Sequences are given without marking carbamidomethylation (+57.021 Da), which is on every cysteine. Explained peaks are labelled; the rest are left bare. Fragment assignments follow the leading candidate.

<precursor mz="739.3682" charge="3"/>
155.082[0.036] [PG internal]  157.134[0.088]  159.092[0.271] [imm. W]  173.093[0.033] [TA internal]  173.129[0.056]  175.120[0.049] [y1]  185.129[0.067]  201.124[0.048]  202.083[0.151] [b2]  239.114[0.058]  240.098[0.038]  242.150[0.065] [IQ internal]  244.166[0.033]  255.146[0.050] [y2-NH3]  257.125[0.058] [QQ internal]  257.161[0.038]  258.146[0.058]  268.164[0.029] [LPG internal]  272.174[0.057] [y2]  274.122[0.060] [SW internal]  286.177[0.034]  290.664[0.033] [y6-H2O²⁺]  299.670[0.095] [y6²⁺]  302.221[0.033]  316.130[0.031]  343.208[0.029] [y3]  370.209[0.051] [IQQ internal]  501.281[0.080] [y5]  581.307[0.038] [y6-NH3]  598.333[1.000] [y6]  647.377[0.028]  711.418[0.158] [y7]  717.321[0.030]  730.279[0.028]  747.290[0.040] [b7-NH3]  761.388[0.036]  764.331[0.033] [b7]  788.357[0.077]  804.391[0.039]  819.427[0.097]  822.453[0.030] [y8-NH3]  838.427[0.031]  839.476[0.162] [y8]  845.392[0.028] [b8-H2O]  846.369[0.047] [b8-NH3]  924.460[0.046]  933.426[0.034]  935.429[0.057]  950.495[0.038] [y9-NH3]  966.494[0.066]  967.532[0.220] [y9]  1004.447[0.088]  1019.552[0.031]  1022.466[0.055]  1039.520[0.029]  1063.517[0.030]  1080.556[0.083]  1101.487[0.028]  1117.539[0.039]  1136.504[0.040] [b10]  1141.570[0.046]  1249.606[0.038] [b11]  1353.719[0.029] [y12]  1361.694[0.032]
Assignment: SNIGDNYVSWIQQLPGTAPR (90%)
Mods: none | Formula: C98H150N28O31 | Backbone bonds with an ion: 12 of 19 | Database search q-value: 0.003 | Protein: Ig-like domain-containing protein (A0A452TR36) | Cleavage: one end was not made by the enzyme | Residues the ladder does not order: S1-N2, I3-Y7, S9-W10, G16-T17

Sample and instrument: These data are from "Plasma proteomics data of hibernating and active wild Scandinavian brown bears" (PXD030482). The sample derives from Ursus arctos arctos. Sample details: material: blood plasma (EDTA); extract: 50K MWCO filter permeate. Proteins were cut into peptides with trypsin. Note that the data were acquired on Q Exactive HF with HCD fragmentation.